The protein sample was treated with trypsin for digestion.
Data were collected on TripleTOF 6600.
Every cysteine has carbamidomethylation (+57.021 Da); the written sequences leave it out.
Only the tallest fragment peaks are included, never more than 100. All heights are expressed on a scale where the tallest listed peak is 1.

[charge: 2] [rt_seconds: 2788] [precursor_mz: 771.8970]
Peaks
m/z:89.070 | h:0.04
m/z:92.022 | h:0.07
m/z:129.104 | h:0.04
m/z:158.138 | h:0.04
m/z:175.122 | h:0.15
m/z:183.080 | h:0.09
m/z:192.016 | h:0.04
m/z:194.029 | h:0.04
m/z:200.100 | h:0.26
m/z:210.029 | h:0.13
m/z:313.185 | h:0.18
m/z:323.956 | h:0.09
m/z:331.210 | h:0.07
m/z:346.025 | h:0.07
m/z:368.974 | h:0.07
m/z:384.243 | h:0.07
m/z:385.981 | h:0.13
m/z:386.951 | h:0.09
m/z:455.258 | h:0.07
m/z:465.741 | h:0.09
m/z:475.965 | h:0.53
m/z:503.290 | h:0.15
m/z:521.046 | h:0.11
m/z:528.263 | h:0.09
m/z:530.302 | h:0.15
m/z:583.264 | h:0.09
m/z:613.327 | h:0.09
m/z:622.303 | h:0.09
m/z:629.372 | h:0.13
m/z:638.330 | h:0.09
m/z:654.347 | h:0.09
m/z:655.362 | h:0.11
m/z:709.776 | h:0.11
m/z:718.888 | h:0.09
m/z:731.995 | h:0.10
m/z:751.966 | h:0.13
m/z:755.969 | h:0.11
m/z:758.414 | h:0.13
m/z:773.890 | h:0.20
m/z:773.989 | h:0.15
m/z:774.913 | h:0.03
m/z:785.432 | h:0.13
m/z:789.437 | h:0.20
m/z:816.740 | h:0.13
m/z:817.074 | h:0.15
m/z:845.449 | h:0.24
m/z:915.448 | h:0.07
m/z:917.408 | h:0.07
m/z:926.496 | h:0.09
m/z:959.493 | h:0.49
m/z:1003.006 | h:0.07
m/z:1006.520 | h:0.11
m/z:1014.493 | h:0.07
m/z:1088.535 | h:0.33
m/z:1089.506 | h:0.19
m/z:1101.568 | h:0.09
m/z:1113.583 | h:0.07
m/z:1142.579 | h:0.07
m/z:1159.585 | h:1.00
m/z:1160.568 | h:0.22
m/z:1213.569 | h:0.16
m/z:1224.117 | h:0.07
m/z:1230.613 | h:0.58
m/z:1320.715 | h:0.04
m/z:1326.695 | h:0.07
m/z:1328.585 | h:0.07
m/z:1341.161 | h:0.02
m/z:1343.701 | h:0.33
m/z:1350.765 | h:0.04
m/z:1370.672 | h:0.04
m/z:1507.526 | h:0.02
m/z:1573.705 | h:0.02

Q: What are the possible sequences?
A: AQLAAENSEVAQGVR
Assignment confidence: secure
Not ruled out: none

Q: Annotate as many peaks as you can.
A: 1159.585 y11, 1230.613 y12, 959.493 y9, 1088.535 y10, 1343.701 y13, 200.100 b2, 845.449 y8, 313.185 b3, 1213.569 y12-NH3, 175.122 y1, 530.302 y5, 629.372 y6, 758.414 y7, 183.080 b2-NH3, 331.210 y3, 455.258 b5